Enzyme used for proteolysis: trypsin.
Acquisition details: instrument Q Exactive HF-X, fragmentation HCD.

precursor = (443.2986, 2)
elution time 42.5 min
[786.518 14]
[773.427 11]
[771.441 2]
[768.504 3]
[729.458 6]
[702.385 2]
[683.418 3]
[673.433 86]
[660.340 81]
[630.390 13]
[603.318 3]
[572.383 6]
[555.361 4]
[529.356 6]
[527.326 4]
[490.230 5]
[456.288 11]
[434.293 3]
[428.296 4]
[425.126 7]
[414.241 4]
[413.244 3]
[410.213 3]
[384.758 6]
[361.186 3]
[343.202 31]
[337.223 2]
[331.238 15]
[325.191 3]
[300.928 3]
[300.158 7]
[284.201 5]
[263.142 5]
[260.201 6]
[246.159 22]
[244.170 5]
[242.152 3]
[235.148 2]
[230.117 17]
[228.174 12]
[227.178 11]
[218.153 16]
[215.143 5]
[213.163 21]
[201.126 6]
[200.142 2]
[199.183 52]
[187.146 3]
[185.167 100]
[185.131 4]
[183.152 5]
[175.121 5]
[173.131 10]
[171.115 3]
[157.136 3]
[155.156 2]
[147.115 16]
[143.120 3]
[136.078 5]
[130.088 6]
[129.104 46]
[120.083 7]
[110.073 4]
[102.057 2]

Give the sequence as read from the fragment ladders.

Precursor at m/z 443.2986 and 2+, hence neutral mass 884.583 Da.

y ions in order from the C-terminus, measured from water plus a proton (19.018):
y1 147.115: +128.097 = K
y2 218.153: +71.038 = A
y3 331.238: +113.085 = L/I
y5 572.383: +241.145 = possibly L/I + Q (order not shown)
y6 673.433: +101.050 = T
y7 786.518: +113.085 = L/I
Step from the final y ion to the whole peptide (MH+): 99.07 = V

The b series is read from the N-terminus and starts from a proton (1.007):
b2 213.163: +212.156 = possibly L/I + V (order not shown)
b(n) 555.361: +342.198 = possibly R + W (order not shown)
Last b -> MH+ - H2O (whole peptide): 312.22 = possibly R + R

Sequence with mass gaps: VLT[gap 241.145]LAK. Any L could be I.

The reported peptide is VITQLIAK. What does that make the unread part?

241.145: QL, 241.143 by calculation
Whole peptide: calculated 884.570 Da, measured 884.583.

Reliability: almost certain
Identified fragments: 185.167 (a2), 673.433 (y6), 129.104 (y1-H2O), 343.202 (internal-ITQ), 213.163 (b2), 218.153 (y2), 147.115 (y1), 331.238 (y3), 786.518 (y7), 456.288 (internal-ITQL), 201.126 (y2-NH3), 572.383 (y5), 384.758 (y7-H2O 2+), 130.088 (y1-NH3), 555.361 (b5), 434.293 (parent-H2O 2+), 325.191 (internal-ITQ-H2O), 768.504 (y7-H2O), 200.142 (y2-H2O), 337.223 (y6 2+)